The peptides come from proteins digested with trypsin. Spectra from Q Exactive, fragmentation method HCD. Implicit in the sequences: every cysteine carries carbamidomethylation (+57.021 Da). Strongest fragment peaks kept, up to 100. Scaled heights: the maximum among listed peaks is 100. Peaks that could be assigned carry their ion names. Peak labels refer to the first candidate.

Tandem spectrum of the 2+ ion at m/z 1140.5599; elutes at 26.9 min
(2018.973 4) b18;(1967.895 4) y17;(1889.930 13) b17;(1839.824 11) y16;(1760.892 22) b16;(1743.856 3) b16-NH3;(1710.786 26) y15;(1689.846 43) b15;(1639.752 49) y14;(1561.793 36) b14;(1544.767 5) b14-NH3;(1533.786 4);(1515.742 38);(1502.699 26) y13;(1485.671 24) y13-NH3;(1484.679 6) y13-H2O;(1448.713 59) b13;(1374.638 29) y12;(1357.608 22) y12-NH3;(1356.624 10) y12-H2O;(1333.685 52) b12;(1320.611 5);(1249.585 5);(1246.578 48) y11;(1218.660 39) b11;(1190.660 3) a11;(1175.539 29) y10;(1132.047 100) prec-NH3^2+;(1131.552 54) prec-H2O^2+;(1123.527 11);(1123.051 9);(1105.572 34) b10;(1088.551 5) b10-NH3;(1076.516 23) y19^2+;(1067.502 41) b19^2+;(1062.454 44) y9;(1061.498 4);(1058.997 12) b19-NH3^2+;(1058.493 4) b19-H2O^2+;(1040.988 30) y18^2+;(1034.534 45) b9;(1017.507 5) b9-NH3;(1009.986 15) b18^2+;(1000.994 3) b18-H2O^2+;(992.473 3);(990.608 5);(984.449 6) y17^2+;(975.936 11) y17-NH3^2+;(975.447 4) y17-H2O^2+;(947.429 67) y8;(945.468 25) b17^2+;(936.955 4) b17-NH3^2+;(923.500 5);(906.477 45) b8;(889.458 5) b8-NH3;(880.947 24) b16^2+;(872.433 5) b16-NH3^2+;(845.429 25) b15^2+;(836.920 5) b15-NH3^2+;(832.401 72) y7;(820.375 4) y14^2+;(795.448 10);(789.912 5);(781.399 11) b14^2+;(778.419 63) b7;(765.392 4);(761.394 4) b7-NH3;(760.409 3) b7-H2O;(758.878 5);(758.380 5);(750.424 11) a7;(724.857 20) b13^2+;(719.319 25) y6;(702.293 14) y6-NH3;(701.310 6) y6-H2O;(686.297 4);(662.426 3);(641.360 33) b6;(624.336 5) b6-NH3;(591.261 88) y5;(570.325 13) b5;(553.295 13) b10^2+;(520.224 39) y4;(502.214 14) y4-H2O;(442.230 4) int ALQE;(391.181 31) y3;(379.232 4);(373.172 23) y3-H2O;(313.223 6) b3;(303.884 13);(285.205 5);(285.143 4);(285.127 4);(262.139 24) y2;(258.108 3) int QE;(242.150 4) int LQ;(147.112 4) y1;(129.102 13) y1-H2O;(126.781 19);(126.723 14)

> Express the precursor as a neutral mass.
It comes to 2279.105 Da, via (m/z − 1.00728) × 2.

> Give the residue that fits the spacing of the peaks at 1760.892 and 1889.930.
The spacing of 129.038 matches glutamate (E), whose residue mass is 129.043.

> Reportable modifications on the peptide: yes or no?
No, none to report.

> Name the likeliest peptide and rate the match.
KALQEAHQQALDDLQAEEDK
Estimated probability: 99%

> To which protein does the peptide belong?
Myosin-3 (MYH3, P11055), residues 998 to 1017; it is shared, with other genes numbering 1.

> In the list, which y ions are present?
y1, y2, y3, y4, y5, y6, y7, y8, y9, y10, y11, y12, y13, y14, y15, y16, y17, y18 and y19.

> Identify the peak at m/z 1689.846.
m/z 1689.846: b15, the first 15 residues (KALQEAHQQALDDLQ), charge 1+.

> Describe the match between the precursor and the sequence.
+1.0 ppm, based on a calculated m/z of 1140.5588.